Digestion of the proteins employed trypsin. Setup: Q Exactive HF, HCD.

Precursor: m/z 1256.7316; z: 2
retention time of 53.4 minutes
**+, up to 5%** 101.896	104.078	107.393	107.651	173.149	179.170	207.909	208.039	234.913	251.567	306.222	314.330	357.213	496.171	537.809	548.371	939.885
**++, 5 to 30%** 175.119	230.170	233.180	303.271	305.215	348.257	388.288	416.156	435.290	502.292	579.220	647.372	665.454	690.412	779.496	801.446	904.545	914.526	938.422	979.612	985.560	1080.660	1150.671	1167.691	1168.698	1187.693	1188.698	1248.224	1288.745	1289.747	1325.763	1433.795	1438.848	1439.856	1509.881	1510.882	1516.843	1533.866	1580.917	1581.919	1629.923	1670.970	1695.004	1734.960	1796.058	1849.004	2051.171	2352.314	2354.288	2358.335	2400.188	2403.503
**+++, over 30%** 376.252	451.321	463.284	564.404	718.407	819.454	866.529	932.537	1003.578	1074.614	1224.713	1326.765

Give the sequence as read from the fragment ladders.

The precursor sits at m/z 1256.7316 with charge 2+, so the neutral mass is 2511.449 Da.

Take water plus a proton (19.018) as the start and read the y series from the C-terminus:
y1 451.321: +432.303 = K(+304.21)
y2 564.404: +113.083 = L/I
y3 665.454: +101.050 = T
y4 779.496: +114.042 = N
y5 866.529: +87.033 = S
y6 979.612: +113.083 = L/I
y7 1080.660: +101.048 = T
y8 1167.691: +87.031 = S
y9 1224.713: +57.022 = G
y10 1325.763: +101.050 = T
y11 1438.848: +113.085 = L/I
y12 1509.881: +71.033 = A
y13 1580.917: +71.036 = A
Remainder from the last y ion to MH+: 931.54 = an unresolved gap

b series, N-terminal residue first, counted from a proton (1.007):
b1 376.252: +375.245 = A with the terminal +304.21
b2 463.284: +87.032 = S
b4 647.372: +184.088 = a gap that fits P + S (order open)
b5 718.407: +71.035 = A
b6 819.454: +101.047 = T
b7 932.537: +113.083 = L/I
b8 1003.578: +71.041 = A
b9 1074.614: +71.036 = A
b10 1187.693: +113.079 = L/I
b11 1288.745: +101.052 = T

These singly charged ions give only part of the sequence: (tmtpro)-AS[184.088 Da]ATLAALTGSTLSNTLK(tmtpro). Read L as L or I.

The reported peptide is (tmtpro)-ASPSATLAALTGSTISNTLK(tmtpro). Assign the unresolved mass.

- PS: calculated 184.085, observed 184.088
Its calculated mass is 2511.441 Da, and the precursor gives 2511.449.

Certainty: high
Peak annotations: 305.215 -> cleaved tag, 348.257 -> a1+, 357.213 -> int. ATLA, 376.252 -> b1+, 435.290 -> a2+, 451.321 -> y1+, 463.284 -> b2+, 564.404 -> y2+, 647.372 -> b4+, 665.454 -> y3+, 690.412 -> a5+, 718.407 -> b5+, 779.496 -> y4+, 801.446 -> b6-H2O+, 819.454 -> b6+, 866.529 -> y5+, 904.545 -> a7+, 914.526 -> b7-H2O+, 932.537 -> b7+, 979.612 -> y6+, 985.560 -> b8-H2O+, 1003.578 -> b8+, 1074.614 -> b9+, 1080.660 -> y7+, 1150.671 -> y8-NH3+, 1167.691 -> y8+, 1168.698 -> y8+ M+1, 1187.693 -> b10+, 1188.698 -> b10+ M+1, 1224.713 -> y9+, 1248.224 -> prec-NH3++, 1288.745 -> b11+, 1289.747 -> b11+ M+1, 1325.763 -> y10+, 1326.765 -> y10+ M+1, 1438.848 -> y11+, 1439.856 -> y11+ M+1, 1509.881 -> y12+, 1580.917 -> y13+